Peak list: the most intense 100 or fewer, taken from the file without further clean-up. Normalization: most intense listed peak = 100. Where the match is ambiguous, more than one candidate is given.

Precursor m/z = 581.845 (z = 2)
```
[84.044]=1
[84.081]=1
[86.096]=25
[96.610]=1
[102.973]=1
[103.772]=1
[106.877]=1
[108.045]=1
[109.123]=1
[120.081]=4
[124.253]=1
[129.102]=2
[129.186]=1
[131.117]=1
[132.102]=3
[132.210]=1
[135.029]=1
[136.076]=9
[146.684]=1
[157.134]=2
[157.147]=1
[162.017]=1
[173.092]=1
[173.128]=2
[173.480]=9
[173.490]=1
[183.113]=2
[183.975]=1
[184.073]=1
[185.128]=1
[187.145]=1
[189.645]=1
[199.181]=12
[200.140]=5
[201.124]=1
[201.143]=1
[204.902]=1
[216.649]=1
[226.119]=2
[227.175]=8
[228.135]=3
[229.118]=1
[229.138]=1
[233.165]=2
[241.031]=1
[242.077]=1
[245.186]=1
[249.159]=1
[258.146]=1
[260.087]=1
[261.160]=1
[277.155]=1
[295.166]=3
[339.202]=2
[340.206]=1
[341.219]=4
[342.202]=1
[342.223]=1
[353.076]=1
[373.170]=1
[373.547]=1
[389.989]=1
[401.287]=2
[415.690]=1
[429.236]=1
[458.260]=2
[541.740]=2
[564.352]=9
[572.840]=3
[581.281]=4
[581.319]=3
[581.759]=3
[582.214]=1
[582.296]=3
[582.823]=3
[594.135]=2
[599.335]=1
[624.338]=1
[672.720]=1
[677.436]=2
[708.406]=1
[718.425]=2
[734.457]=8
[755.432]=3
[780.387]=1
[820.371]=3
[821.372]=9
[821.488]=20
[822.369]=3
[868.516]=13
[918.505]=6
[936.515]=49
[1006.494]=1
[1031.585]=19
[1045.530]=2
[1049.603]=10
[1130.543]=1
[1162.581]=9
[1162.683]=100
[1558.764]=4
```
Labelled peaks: y1 +I = 132.102; y2 +I = 245.186; y3 +R = 401.287; y4 +Y = 564.352; y5 +I = 677.436; y6 +G = 734.457; y7 +S = 821.488; y8 +D = 936.515; y9 +L = 1049.603; b2 +IL = 227.175; b3 +D = 342.202; b4 +S = 429.236; b6 +GI = 599.335; b8 +YR = 918.505; b9 +I = 1031.585; a2 = 199.181; precursor-H2O++ = 572.840; precursor = 1162.683; int LD-CO = 201.124; int LD = 229.118; int DSG-H2O = 242.077; int IY-CO = 249.159; int SGI = 258.146; int DSG = 260.087; int IY = 277.155; int LDSG = 373.170; imm(L/I) = 86.096; imm(Y) = 136.076
Proposed sequence: ILDSGIYRII (0.99)
Modified residues: none; Formula: C54H91N13O15; Calculated mass: 1161.6758 Da; Matched intensity: 67%; Protein match: BLOC-2 complex member HPS5 (HPS5, Q9UPZ3); Position in protein: 446-455; Taxon: Homo sapiens

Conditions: Sampled organism(s): Homo sapiens. Experimental condition: run type: fraction series; strain: SK-N-MC expressing HLA-A*02:01; material: cells; health: Ewing sarcoma; treatment: untreated; extract: HLA class I peptides (bb7.2 immunoprecipitation); fraction: 2. No protease digestion was performed before the peptides were measured. The measurements were made on Orbitrap Fusion.